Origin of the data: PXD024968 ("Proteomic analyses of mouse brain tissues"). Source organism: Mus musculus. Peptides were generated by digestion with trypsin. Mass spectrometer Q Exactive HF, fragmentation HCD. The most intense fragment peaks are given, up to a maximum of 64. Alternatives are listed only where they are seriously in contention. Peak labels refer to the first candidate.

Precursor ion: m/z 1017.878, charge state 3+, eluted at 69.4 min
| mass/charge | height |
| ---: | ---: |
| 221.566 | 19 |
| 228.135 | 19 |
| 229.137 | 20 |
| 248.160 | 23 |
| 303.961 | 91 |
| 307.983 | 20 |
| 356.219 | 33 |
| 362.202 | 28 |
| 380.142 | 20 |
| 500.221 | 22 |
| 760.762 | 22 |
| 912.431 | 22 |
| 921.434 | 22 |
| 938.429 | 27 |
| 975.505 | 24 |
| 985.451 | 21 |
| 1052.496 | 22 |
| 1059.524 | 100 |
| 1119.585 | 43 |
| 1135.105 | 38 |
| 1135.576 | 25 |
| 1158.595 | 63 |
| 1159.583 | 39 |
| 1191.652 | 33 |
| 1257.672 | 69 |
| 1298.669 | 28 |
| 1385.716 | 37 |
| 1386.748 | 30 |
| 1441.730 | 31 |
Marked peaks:
248.16	y2
362.20	y3
1135.11	y20++
1191.65	y21++
Proposed peptide: VAEQELLDASERVQLLHTQN[Deamidated]TSLINTK
Confidence in the match: unlikely
Next best: VAEQELLDASERVQLLHTQ[Deamidated]NTSLINTK (unlikely); VAEQELLDASERVQ[Deamidated]LLHTQNTSLINTK (unlikely)
The doubt is over which residue is modified.
Observed mass: 3050.612 Da